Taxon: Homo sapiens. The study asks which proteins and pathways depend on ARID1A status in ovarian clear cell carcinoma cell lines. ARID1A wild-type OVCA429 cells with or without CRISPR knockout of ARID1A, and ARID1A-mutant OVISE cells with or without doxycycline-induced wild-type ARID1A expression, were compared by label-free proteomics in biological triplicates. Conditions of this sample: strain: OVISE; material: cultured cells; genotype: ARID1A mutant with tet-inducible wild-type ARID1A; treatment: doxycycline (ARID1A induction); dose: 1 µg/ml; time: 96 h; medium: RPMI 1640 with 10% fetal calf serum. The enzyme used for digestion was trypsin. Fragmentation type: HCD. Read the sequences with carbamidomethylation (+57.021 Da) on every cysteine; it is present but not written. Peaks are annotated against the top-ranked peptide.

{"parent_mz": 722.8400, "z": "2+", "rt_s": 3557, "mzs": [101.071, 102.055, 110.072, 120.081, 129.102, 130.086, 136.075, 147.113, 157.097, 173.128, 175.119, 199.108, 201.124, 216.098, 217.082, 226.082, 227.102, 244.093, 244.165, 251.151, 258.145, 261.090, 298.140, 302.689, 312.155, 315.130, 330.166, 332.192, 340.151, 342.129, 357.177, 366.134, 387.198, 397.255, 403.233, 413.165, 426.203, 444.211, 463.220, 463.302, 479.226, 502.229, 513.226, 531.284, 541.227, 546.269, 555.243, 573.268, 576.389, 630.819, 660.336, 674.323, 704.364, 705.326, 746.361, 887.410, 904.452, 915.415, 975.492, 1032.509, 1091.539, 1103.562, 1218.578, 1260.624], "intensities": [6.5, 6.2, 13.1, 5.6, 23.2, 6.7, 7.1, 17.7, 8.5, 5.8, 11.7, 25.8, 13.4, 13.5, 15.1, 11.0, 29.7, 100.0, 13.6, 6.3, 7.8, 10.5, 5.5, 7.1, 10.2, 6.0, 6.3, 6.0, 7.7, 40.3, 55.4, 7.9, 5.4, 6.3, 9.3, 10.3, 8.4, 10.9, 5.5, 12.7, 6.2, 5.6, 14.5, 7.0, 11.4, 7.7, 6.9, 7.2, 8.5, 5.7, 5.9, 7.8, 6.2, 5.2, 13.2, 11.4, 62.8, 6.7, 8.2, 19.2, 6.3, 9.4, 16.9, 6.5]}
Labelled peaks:
- 101.071: imm Q
- 102.055: imm E
- 120.081: imm F
- 129.102: y1-H2O+
- 130.086: y1-NH3+
- 147.113: y1+
- 199.108: a2+
- 227.102: b2+
- 244.093: internal-DAG
- 258.145: y2-NH3+
- 315.130: internal-DAGA
- 332.192: y3+
- 342.129: b3+
- 403.233: y4+
- 413.165: b4+
- 444.211: y8-NH3++
- 502.229: internal-PFEQ
- 513.226: a6+
- 531.284: y5+
- 541.227: b6+
- 573.268: internal-PFEQA
- 660.336: y6+
- 674.323: y13++
- 887.410: y8-NH3+
- 904.452: y8+
- 975.492: y9+
- 1032.509: y10+
- 1103.562: y11+
- 1218.578: y12+
Best hit: PEDAGAPFEQAGQK
Chance of being right: 99%
Modified residues: none | Molecular formula: C62H93N17O23 | Theoretical neutral mass: 1443.6630 Da | Bonds covered: 11 of 13 | Taxon: Homo sapiens | Observed mass: 1443.665 Da | Residues whose order the peaks leave open: P7-F8, G12-Q13